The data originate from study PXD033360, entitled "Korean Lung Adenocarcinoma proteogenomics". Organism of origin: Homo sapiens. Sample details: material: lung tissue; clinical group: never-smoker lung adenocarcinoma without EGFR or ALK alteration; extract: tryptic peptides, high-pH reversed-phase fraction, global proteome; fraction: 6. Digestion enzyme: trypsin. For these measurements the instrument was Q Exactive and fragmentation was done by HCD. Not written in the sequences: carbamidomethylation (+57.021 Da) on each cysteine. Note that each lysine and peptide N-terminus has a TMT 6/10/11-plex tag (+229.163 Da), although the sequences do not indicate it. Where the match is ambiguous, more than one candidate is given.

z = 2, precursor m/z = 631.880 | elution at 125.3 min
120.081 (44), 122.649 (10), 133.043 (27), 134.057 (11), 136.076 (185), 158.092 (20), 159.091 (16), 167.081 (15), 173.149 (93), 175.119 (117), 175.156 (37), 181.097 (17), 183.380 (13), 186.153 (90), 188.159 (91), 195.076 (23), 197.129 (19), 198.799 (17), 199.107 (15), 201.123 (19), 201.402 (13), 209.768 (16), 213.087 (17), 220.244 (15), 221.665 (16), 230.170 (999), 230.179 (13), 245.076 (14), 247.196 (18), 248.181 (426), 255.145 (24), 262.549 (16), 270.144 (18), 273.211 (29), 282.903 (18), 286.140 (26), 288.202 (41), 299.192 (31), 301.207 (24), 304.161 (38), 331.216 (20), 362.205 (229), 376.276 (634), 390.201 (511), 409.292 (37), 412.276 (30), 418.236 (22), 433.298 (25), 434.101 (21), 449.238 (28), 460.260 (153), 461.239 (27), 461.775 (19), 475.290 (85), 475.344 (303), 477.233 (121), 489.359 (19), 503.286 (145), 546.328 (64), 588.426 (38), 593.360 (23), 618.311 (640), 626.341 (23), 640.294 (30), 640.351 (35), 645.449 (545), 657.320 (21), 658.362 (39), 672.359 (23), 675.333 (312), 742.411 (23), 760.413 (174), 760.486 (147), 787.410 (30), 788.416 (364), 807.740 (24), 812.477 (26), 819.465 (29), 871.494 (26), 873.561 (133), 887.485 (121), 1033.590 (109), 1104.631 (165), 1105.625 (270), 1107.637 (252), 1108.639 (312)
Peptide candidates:
- CLDGIVK (99%)
Theoretical neutral mass: 1261.7470 Da
Share of listed intensity explained: 56%
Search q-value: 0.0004
From protein: Formin-binding protein 1 (FNBP1, Q96RU3)
Position in protein: 248-254
Protein's organism: Homo sapiens
Precursor neutral mass: 1261.745 Da
Peak assignments:
133.043	imm C(cam)
230.170	whole tag
286.140	internal-LDG
362.205	a1
376.276	y1
390.201	b1
475.290	a2
475.344	y2
503.286	b2
588.426	y3
618.311	b3
645.449	y4
657.320	b4-H2O
675.333	b4
788.416	b5
873.561	y6
887.485	b6